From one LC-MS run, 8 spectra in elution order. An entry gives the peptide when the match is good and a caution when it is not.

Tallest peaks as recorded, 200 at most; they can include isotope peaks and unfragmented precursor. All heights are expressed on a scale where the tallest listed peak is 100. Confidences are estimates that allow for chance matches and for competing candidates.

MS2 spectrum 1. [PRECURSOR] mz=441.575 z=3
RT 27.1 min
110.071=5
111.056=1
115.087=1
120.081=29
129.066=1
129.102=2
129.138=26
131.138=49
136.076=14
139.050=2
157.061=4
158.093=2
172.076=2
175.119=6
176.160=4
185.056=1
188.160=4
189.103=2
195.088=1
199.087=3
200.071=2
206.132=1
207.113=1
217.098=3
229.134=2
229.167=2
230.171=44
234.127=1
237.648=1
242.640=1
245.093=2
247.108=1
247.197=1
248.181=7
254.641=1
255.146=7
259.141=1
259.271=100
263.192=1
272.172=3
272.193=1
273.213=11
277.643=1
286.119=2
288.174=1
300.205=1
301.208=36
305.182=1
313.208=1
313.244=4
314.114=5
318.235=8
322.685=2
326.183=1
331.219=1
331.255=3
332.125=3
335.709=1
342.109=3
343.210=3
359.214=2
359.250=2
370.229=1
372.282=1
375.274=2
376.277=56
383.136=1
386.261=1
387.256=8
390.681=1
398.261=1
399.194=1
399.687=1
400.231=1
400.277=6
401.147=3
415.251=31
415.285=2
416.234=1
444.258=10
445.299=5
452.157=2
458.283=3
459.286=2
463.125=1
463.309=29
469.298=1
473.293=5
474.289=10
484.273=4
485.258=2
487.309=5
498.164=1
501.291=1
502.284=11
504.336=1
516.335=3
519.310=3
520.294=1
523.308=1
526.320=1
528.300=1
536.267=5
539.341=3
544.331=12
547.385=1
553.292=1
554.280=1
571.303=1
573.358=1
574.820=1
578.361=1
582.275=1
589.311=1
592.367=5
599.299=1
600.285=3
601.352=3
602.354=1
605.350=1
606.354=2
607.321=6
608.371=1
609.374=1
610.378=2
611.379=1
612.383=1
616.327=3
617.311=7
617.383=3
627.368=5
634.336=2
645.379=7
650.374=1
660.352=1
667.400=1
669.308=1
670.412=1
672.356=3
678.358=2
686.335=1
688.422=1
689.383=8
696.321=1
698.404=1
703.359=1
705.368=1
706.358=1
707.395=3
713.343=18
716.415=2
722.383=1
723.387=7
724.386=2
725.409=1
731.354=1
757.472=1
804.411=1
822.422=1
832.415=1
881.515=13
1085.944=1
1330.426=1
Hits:
- (+229.16)-AVSGTAYTAPR (90%)
Calculated mass: 1321.7193 Da; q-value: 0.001; Protein: Surfactin synthase subunit 1 (srfAA, P27206); Organism: Bacillus subtilis; Residues whose order the peaks leave open: none
Fragment ions: 175.119 y1, 272.172 y2, 343.210 y3, 444.258 y4, 607.321 y5, 678.358 y6, 301.208 b1, 400.277 b2, 487.309 b3, 544.331 b4, 645.379 b5, 716.415 b6, 158.093 y1-NH3, 255.146 y2-NH3, 326.183 y3-NH3, 589.311 y5-H2O, 660.352 y6-H2O, 469.298 b3-H2O, 526.320 b4-H2O, 627.368 b5-H2O, 698.404 b6-H2O, 273.213 a1, 372.282 a2, 516.335 a4, 617.383 a5, 688.422 a6, 136.076 imm. Y, 230.171 intact tag, 129.138 reporter, 131.138 reporter

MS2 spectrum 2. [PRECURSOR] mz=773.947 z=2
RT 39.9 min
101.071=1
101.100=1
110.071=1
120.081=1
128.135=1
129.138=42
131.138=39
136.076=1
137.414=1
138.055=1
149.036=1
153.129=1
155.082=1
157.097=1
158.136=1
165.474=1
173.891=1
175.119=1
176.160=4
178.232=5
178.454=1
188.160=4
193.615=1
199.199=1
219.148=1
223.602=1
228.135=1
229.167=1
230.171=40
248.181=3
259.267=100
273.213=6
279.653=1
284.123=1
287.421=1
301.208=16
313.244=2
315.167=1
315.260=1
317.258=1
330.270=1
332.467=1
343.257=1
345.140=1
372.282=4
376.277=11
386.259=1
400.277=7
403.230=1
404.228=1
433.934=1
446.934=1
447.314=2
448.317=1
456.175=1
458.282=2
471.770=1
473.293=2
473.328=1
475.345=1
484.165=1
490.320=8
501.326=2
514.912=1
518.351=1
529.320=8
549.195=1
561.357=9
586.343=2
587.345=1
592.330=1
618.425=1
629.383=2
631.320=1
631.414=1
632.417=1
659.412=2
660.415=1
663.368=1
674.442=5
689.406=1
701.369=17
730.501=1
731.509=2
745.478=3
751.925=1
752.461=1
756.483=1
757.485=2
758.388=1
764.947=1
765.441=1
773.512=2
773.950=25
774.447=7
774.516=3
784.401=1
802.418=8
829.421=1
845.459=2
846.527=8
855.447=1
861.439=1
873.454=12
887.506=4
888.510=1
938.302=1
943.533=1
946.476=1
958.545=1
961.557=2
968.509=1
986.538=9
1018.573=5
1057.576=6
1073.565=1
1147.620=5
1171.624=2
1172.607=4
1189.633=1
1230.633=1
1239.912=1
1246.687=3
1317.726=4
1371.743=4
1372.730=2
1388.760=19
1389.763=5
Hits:
- (+229.16)-AVEGN(+0.98)TALANK(+229.16) (99%)
Calculated mass: 1545.8768 Da; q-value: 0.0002; Protein: Superoxide dismutase [Mn] (sodA, P54375); Organism: Bacillus subtilis; Residues whose order the peaks leave open: none
Fragment ions: 376.277 y1, 490.320 y2, 561.357 y3, 674.442 y4, 745.478 y5, 846.527 y6, 961.557 y7, 1018.573 y8, 1147.620 y9, 1246.687 y10, 301.208 b1, 400.277 b2, 529.320 b3, 586.343 b4, 701.369 b5, 802.418 b6, 873.454 b7, 986.538 b8, 1057.576 b9, 1171.624 b10, 473.293 y2-NH3, 784.401 b6-H2O, 855.447 b7-H2O, 273.213 a1, 372.282 a2, 501.326 a3, 845.459 a7, 958.545 a8, 764.947 precursor-H2O^2, 765.441 precursor-NH3^2, 773.950 precursor^2, 345.140 internal GN(+0.98)TA, 230.171 intact tag, 128.135 reporter, 129.138 reporter, 131.138 reporter, 587.345 b4+i, 774.447 precursor^2+i

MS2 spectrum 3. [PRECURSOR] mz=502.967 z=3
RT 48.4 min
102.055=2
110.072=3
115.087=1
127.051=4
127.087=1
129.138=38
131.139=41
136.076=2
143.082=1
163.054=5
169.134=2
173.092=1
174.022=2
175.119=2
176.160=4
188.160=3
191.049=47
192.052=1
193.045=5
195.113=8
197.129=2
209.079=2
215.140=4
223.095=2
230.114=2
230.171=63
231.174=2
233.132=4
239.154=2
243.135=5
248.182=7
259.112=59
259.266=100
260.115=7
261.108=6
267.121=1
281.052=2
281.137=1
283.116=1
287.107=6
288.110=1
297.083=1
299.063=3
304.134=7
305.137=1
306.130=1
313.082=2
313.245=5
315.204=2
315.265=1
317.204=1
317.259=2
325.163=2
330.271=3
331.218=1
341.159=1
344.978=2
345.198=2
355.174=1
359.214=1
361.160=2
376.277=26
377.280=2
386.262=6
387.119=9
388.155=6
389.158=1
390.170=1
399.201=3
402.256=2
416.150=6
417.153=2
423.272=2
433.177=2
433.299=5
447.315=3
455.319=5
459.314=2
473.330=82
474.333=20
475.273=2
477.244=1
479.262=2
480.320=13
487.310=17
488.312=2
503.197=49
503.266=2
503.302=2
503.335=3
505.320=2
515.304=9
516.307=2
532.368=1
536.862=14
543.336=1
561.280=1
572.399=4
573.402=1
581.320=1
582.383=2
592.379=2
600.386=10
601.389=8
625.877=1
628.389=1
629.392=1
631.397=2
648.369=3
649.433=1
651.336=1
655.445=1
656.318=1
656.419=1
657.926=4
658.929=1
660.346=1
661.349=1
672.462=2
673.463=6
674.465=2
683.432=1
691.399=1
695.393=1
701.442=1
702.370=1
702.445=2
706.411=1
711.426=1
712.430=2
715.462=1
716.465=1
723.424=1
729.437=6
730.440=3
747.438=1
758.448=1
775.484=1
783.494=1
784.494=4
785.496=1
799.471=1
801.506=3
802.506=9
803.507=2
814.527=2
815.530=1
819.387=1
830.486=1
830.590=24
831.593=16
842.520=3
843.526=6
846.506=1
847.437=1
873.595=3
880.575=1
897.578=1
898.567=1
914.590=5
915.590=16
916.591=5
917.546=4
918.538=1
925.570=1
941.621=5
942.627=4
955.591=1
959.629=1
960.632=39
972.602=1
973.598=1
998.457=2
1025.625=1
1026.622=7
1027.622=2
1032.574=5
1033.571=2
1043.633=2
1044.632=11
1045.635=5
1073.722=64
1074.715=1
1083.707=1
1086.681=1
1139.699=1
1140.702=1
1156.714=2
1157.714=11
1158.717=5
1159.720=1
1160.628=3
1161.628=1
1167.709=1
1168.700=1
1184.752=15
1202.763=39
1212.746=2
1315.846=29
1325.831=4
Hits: none found

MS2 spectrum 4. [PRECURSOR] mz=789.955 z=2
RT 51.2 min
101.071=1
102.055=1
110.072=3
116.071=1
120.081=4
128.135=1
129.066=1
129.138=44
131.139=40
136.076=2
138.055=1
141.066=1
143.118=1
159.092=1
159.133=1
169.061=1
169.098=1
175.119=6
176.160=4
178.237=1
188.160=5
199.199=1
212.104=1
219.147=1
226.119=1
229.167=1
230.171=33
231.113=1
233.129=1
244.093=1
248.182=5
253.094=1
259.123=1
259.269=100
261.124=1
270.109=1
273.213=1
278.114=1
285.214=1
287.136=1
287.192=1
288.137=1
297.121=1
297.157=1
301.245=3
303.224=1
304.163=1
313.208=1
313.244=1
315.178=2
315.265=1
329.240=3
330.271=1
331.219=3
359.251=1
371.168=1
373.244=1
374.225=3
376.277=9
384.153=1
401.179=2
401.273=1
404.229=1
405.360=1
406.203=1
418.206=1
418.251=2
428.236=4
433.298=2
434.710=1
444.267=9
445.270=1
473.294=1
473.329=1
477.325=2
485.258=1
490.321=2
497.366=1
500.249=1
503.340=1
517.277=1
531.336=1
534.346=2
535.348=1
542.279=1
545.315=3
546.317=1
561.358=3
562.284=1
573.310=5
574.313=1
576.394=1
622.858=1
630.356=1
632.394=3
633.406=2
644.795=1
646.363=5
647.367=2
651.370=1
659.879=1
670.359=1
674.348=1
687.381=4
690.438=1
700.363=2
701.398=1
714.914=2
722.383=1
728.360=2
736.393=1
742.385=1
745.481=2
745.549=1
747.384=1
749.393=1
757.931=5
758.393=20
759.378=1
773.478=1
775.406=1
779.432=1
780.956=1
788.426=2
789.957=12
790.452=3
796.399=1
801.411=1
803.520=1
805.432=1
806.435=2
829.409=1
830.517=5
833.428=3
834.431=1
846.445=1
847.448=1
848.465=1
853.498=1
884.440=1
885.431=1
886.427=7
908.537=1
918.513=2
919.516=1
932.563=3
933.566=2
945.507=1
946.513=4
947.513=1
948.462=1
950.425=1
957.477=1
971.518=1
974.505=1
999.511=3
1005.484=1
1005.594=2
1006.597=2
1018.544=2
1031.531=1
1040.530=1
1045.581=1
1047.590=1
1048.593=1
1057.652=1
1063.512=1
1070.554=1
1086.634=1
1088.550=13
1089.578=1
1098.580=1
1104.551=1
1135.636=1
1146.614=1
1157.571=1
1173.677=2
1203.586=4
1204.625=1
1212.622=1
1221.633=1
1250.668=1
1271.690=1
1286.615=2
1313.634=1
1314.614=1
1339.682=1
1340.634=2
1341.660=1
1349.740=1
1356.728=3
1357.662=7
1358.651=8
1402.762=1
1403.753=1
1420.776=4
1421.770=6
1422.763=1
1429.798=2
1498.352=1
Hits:
- (+229.16)-VDEPYLAANK(+229.16) at M+1 (90%)
Calculated mass: 1576.8867 Da; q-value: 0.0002; Protein: Signal peptidase I S (sipS, P28628); Organism: Bacillus subtilis; Residues whose order the peaks leave open: none
Fragment ions: 376.277 y1, 490.321 y2, 561.358 y3, 632.394 y4, 745.481 y5, 373.244 y5^2, 908.537 y6, 1005.594 y7, 329.240 b1, 444.267 b2, 573.310 b3, 670.359 b4, 833.428 b5, 946.513 b6, 359.251 y1-NH3, 473.294 y2-NH3, 301.245 a1, 545.315 a3, 805.432 a5, 918.513 a6, 102.055 imm. E, 136.076 imm. Y, 230.171 intact tag, 128.135 reporter, 129.138 reporter, 131.139 reporter, 445.270 b2+i, 546.317 a3+i, 574.313 b3+i, 806.435 a5+i, 834.431 b5+i, 919.516 a6+i, 947.513 b6+i, 1006.597 y7+i

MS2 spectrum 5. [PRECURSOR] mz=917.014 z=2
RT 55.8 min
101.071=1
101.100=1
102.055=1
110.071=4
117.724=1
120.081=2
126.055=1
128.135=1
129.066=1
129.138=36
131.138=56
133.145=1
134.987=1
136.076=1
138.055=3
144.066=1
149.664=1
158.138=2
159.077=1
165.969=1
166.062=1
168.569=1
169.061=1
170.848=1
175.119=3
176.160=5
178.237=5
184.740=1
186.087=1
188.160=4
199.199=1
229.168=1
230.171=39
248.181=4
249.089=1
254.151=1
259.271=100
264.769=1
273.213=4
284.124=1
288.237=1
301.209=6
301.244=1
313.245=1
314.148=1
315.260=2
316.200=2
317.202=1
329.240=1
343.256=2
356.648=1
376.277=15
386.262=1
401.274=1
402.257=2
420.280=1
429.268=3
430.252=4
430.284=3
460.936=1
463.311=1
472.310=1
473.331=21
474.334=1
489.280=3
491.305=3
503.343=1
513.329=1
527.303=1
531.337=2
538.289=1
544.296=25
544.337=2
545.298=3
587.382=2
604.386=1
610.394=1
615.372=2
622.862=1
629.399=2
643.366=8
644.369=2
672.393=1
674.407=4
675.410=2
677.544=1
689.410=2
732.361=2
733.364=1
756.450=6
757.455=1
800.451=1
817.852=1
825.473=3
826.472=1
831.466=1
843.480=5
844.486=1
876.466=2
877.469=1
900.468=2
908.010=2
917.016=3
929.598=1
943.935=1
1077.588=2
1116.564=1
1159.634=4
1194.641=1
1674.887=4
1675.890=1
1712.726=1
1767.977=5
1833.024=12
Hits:
- (+229.16)-AQDVISLSDSNPK(+229.16) at M+1 (99%)
Calculated mass: 1831.0093 Da; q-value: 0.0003; Protein: Acireductone dioxygenase (mtnD, O31669); Organism: Bacillus subtilis; Residues whose order the peaks leave open: S8-D9, S10-N11
Fragment ions: 376.277 y1, 473.331 y2, 674.407 y4, 876.466 y6, 301.209 b1, 429.268 b2, 544.296 b3, 643.366 b4, 756.450 b5, 843.480 b6, 825.473 b6-H2O, 273.213 a1, 401.274 a2, 615.372 a4, 908.010 precursor-NH3^2, 101.071 imm. Q, 230.171 intact tag, 128.135 reporter, 129.138 reporter, 131.138 reporter, 474.334 y2+i, 545.298 b3+i, 644.369 b4+i, 675.410 y4+i, 757.455 b5+i, 826.472 b6-H2O+i, 844.486 b6+i, 877.469 y6+i

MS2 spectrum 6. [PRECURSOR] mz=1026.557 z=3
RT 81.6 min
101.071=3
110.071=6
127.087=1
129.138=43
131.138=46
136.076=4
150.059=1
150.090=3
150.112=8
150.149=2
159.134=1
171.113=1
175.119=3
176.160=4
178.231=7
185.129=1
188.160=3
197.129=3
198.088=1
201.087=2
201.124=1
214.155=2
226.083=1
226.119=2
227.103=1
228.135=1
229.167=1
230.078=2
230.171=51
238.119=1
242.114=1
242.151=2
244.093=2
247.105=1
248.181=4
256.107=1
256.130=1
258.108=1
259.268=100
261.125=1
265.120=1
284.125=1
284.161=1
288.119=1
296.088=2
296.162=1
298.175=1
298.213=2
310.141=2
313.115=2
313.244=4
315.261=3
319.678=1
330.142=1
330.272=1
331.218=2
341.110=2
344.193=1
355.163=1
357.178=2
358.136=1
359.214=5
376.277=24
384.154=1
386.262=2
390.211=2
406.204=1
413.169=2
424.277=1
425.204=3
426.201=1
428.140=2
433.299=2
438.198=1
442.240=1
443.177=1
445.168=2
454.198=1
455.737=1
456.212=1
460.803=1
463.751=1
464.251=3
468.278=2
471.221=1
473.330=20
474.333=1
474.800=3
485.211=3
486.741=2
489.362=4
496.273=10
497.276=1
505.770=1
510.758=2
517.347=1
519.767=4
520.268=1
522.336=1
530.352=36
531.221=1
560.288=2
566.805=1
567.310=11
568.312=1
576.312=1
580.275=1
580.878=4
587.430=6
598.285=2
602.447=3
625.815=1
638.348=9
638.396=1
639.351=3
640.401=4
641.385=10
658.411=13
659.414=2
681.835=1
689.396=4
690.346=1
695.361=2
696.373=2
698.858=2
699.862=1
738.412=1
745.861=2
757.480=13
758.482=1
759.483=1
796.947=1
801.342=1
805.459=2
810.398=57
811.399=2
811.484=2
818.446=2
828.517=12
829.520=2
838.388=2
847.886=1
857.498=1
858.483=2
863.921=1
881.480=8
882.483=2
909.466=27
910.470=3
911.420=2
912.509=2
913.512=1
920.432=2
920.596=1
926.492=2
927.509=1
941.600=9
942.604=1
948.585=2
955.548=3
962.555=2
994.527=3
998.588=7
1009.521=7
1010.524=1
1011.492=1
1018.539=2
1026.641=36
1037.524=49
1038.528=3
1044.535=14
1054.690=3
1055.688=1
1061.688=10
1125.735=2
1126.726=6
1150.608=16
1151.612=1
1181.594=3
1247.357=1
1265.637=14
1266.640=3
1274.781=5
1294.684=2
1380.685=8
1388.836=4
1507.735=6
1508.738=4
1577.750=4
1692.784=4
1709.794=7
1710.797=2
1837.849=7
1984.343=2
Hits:
- (+229.16)-EHAAGDVQIDNQSDQIALLAVQGPK(+229.16) at M+2 (99%)
Calculated mass: 3074.6402 Da; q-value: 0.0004; Protein: Aminomethyltransferase (gcvT, P54378); Organism: Bacillus subtilis; Residues whose order the peaks leave open: G5-D6, S13-D14, I16-A17
Fragment ions: 376.277 y1, 473.330 y2, 530.352 y3, 658.411 y4, 757.480 y5, 828.517 y6, 941.600 y7, 1054.690 y8, 359.214 b1, 496.273 b2, 567.310 b3, 284.161 b3^2, 638.348 b4, 319.678 b4^2, 810.398 b6, 909.466 b7, 1037.524 b8, 1150.608 b9, 1265.637 b10, 690.346 b11^2, 1507.735 b12, 1709.794 b14, 1837.849 b15, 1011.492 b17^2, 640.401 y4-H2O, 641.385 y4-NH3, 811.484 y6-NH3, 510.758 b8-NH3^2, 566.805 b9-H2O^2, 681.835 b11-NH3^2, 745.861 b12-NH3^2, 1577.750 b13-NH3, 1692.784 b14-NH3, 331.218 a1, 468.278 a2, 171.113 internal AV, 185.129 internal IA, 214.155 internal QI-CO, 228.135 internal VQ, 230.078 internal DN, 242.151 internal QI, 244.093 internal DQ, 298.213 internal IAL, 330.142 internal NQS, 357.178 internal QID, 358.136 internal DNQ, 445.168 internal DNQS, 471.221 internal QIDN, 101.071 imm. Q, 110.071 imm. H, 230.171 intact tag, 129.138 reporter, 131.138 reporter, 474.333 y2+i, 497.276 b2+i, 568.312 b3+i, 639.351 b4+i, 659.414 y4+i, 758.482 y5+i, 759.483 y5+2i, 811.399 b6+i, 829.520 y6+i, 910.470 b7+i, 942.604 y7+i, 1038.528 b8+i, 1055.688 y8+i, 1151.612 b9+i, 1266.640 b10+i, 1508.738 b12+i, 1710.797 b14+i

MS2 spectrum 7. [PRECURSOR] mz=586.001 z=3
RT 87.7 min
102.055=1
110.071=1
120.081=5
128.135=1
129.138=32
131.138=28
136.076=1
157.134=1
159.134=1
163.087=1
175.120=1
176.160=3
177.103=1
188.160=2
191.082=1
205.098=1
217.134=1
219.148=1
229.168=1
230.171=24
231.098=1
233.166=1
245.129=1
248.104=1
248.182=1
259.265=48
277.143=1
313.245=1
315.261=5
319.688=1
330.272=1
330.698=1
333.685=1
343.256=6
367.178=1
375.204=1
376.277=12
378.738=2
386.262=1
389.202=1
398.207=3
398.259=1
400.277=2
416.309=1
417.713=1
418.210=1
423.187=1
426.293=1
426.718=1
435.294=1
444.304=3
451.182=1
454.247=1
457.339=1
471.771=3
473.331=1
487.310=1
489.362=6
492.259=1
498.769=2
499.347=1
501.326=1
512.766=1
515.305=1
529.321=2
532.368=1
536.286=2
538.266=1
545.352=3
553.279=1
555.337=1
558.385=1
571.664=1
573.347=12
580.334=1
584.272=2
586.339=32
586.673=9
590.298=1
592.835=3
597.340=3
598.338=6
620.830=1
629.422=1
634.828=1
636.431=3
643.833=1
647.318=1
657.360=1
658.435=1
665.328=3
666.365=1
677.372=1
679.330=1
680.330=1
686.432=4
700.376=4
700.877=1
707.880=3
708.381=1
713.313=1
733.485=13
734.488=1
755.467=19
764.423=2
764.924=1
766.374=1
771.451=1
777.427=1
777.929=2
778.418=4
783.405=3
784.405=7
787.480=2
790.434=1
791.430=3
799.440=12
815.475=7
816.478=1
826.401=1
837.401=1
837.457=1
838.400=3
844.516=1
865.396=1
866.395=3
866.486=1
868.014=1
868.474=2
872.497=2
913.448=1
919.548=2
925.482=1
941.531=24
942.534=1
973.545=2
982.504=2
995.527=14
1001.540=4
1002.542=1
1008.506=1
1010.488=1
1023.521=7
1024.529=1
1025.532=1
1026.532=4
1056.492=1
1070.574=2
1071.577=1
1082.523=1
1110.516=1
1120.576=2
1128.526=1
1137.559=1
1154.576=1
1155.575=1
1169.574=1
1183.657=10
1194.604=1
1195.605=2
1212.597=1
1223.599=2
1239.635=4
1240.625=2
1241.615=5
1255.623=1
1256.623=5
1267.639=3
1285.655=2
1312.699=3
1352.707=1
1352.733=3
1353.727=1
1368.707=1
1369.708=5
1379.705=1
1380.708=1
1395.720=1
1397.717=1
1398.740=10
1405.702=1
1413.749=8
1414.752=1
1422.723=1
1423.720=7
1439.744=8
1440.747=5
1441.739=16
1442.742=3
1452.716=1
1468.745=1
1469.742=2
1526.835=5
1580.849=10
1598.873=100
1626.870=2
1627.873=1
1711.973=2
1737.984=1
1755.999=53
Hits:
- (+229.16)-LTEIEGEPFLK(+229.16) with a sodium ion in place of a proton (+21.982 Da); the site is not settled (90%)
Protein: Spore coat protein S (cotS, P46914); Organism: Bacillus subtilis
Fragment ions: 376.277 y1, 489.362 y2, 636.431 y3, 733.485 y4, 941.531 y6, 1070.574 y7, 1183.657 y8, 1312.699 y9, 1413.749 y10, 343.256 b1, 444.304 b2, 573.347 b3, 686.432 b4, 815.475 b5, 872.497 b6, 1023.521 b7, 1120.576 b8, 1267.639 b9, 426.293 b2-H2O, 555.337 b3-H2O, 315.261 a1, 416.309 a2, 545.352 a3, 658.435 a4, 787.480 a5, 995.527 a7, 580.334 precursor-NH3^3, 1755.999 precursor, 451.182 internal IEGE(+21.98), 102.055 imm. E, 120.081 imm. F, 230.171 intact tag, 128.135 reporter, 129.138 reporter, 131.138 reporter, 734.488 y4+i, 816.478 b5+i, 942.534 y6+i, 1024.529 b7+i, 1025.532 b7+2i, 1071.577 y7+i, 1414.752 y10+i

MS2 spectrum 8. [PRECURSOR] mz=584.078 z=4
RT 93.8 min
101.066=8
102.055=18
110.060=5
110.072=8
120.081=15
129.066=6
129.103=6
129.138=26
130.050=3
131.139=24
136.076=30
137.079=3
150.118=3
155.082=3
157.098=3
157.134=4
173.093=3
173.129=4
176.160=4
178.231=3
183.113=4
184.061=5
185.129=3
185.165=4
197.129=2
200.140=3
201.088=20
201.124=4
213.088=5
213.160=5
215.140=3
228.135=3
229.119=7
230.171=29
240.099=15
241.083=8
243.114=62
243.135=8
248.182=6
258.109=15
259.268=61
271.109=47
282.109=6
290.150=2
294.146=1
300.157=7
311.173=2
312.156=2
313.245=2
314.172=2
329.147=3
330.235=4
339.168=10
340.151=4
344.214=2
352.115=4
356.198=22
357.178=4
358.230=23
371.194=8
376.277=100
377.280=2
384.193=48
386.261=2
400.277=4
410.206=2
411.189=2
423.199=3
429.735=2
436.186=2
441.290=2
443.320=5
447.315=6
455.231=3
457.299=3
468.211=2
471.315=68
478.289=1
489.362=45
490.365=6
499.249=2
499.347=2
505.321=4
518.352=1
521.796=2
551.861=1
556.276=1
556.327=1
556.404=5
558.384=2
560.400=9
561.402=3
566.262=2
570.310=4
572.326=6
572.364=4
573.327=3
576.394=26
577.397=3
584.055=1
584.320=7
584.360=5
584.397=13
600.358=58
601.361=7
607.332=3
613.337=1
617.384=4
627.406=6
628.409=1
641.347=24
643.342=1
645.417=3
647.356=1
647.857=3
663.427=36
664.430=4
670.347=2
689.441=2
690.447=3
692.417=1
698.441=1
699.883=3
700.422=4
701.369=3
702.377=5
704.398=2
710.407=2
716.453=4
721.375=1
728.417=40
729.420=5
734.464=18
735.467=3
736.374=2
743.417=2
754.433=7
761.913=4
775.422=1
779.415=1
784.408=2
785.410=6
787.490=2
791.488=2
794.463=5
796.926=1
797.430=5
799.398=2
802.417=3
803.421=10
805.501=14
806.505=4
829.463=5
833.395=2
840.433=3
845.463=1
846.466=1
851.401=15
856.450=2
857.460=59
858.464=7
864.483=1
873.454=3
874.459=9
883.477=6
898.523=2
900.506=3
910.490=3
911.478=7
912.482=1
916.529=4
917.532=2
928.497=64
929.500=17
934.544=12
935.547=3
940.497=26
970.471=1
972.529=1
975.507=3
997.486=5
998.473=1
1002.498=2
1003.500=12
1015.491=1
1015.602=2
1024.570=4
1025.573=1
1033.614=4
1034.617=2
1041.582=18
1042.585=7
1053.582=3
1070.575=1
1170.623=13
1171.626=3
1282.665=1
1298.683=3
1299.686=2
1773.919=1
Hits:
- (+229.16)-QLEQEALEQVEAASSLK(+229.16) at M+2 (99%)
Calculated mass: 2330.2735 Da; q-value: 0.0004; Protein: Phenylalanine--tRNA ligase alpha subunit (pheS, P17921); Organism: Bacillus subtilis; Residues whose order the peaks leave open: none
Fragment ions: 376.277 y1, 489.362 y2, 576.394 y3, 663.427 y4, 734.464 y5, 805.501 y6, 934.544 y7, 1033.614 y8, 358.230 b1, 471.315 b2, 600.358 b3, 728.417 b4, 857.460 b5, 928.497 b6, 1041.582 b7, 1170.623 b8, 1298.683 b9, 558.384 y3-H2O, 645.417 y4-H2O, 716.453 y5-H2O, 787.490 y6-H2O, 916.529 y7-H2O, 1015.602 y8-H2O, 710.407 b4-H2O, 840.433 b5-NH3, 910.490 b6-H2O, 911.478 b6-NH3, 330.235 a1, 443.320 a2, 572.364 a3, 700.422 a4, 829.463 a5, 900.506 a6, 157.134 internal AL-CO, 173.093 internal EA-CO, 173.129 internal SL-CO, 183.113 internal SL-H2O, 185.129 internal AL, 200.140 internal QV-CO, 201.088 internal EA, 201.124 internal SL, 215.140 internal LE-CO, 228.135 internal QV, 229.119 internal VE, 240.099 internal EQ-H2O, 243.135 internal LE, 258.109 internal EQ, 300.157 internal VEA, 314.172 internal EAL, 329.147 internal QEA, 339.168 internal EQV-H2O, 357.178 internal EQV, 371.194 internal LEQ, 102.055 imm. E, 230.171 intact tag, 129.138 reporter, 131.139 reporter, 377.280 y1+i, 490.365 y2+i, 577.397 y3+i, 601.361 b3+i, 664.430 y4+i, 729.420 b4+i, 735.467 y5+i, 806.505 y6+i, 858.464 b5+i, 912.482 b6-NH3+i, 917.532 y7-H2O+i, 929.500 b6+i, 935.547 y7+i, 1034.617 y8+i, 1042.585 b7+i, 1171.626 b8+i, 1299.686 b9+i

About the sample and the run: Derived from Bacillus subtilis PY79. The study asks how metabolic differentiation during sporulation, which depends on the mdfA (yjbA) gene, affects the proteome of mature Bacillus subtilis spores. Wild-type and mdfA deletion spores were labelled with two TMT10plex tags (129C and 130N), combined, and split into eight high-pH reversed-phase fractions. Conditions of this sample: strain: PY79; material: mature spores; extract: high pH reversed-phase peptide fraction; fraction: 3. The proteins were cleaved with trypsin. What were the spectra measured on? Orbitrap Fusion.